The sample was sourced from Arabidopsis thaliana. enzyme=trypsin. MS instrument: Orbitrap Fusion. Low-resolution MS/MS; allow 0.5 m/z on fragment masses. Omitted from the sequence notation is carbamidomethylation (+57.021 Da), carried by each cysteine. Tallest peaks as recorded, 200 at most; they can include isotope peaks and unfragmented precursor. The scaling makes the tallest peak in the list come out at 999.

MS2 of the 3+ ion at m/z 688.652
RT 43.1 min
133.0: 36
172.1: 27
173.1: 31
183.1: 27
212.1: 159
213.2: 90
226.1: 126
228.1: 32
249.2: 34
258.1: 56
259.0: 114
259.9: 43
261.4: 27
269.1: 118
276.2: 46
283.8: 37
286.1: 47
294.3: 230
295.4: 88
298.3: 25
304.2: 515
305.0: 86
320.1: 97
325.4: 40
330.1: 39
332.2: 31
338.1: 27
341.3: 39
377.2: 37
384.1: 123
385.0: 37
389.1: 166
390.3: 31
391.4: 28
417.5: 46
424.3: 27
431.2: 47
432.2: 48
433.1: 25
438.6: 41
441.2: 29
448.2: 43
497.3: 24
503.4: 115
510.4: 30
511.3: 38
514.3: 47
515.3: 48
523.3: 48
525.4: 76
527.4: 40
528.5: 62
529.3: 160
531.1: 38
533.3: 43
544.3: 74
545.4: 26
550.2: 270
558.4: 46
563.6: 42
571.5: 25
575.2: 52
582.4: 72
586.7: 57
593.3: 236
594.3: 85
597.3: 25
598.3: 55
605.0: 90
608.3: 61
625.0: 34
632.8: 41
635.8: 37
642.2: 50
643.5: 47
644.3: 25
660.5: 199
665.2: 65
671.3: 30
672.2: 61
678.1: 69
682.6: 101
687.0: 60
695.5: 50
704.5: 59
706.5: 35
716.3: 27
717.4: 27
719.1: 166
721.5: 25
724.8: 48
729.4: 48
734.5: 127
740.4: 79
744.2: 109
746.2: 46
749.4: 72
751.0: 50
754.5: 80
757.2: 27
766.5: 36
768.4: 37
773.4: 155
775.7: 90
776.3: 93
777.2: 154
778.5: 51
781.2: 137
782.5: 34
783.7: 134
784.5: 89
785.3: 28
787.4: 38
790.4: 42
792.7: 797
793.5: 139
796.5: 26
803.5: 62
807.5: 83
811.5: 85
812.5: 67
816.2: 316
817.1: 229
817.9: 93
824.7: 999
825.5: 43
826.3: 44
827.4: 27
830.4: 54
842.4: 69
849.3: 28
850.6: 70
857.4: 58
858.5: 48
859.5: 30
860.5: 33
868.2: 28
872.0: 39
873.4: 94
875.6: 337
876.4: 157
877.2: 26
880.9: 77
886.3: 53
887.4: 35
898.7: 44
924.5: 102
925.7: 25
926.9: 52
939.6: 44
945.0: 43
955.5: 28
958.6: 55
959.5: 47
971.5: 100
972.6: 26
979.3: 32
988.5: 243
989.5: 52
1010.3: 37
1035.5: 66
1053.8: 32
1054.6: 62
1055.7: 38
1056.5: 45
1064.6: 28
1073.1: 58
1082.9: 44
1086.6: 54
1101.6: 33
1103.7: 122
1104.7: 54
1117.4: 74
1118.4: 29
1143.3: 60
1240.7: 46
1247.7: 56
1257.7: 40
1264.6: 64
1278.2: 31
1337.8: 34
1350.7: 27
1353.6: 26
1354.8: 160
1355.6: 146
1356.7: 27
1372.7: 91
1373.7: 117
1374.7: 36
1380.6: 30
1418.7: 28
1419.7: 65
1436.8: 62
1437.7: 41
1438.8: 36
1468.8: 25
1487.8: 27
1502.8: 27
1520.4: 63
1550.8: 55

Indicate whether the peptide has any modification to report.
Affirmative: oxidation on M18.

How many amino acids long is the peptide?
It has 19 residues.

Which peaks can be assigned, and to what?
[(824.7, "y15^2+"), (304.2, "b3"), (875.6, "y8"), (550.2, "y15^3+ or y10-H2O^2+"), (988.5, "y9"), (593.3, "y5"), (294.3, "y2"), (719.1, "y13^2+"), (876.4, "y8 isotope"), (776.3, "y14^2+ or b15-H2O^2+"), (594.3, "y5 isotope"), (1436.8, "y13"), (989.5, "y9 isotope"), (514.3, "b5"), (1437.7, "y13 isotope"), (173.1, "b2"), (721.5, "y6")]

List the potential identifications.
1. DGMLPNGDFELGPKPSDM[Oxidation]K: almost certain

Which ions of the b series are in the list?
b2, b3 and b5.

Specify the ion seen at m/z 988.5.
That peak, m/z 988.5, is y9: the last 9 residues (LGPKPSDMK), charge 1+.

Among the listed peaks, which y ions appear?
y2, y5, y6, y8, y9, y13 and y15.